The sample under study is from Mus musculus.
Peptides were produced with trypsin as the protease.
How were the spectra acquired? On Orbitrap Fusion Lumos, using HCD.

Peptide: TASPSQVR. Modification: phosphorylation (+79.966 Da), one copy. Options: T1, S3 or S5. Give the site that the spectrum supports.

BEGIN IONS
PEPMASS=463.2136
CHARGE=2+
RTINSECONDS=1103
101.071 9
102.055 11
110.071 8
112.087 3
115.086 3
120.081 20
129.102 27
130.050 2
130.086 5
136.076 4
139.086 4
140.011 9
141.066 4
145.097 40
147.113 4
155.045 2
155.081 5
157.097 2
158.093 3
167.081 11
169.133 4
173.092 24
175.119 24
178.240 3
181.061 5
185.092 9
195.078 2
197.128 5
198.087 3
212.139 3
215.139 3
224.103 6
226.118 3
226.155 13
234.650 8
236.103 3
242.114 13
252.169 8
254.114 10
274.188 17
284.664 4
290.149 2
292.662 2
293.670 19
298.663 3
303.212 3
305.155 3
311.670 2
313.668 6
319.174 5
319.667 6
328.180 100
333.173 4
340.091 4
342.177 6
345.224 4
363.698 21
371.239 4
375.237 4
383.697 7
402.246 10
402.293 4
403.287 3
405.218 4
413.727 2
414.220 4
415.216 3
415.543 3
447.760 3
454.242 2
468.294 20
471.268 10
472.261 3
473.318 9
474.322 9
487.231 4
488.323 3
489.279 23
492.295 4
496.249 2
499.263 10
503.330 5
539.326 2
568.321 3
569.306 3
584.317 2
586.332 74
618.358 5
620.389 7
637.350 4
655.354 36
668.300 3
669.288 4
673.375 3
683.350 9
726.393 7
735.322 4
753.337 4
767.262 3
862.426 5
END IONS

Evidence: b_2 at 173.092 and y_6 at 753.337. Fits S3. Does not fit T1. Supporting ion data: y_5++ at 293.670, y_4 at 489.279 and y_5 at 586.332. Fit: S3, not S5. The residue carrying it is S3: TAS(+79.97)PSQVR.

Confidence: confident, 99%
Labelled peaks: Q immonium (101.071), R-NH3 immonium (112.087), a_2 (145.097), b_2-H2O (155.081), int PS-CO (157.097), y_1-NH3 (158.093), int PS-H2O (167.081), b_2 (173.092), y_1 (175.119), int PS (185.092), b_3-H3PO4 (242.114), y_2 (274.188), y_5-H2O++ (284.664), y_5++ (293.670), y_6-H3PO4++ (328.180), b_3 (340.091), y_7-H3PO4++ (363.698), y_3 (402.246), p-H3PO4++ (414.220), y_4-H2O (471.268), y_4 (489.279), y_5-H2O (568.321), y_5-NH3 (569.306), y_5 (586.332), y_6-H3PO4 (655.354), y_7-H3PO4 (726.393), y_6-H2O (735.322), y_6 (753.337)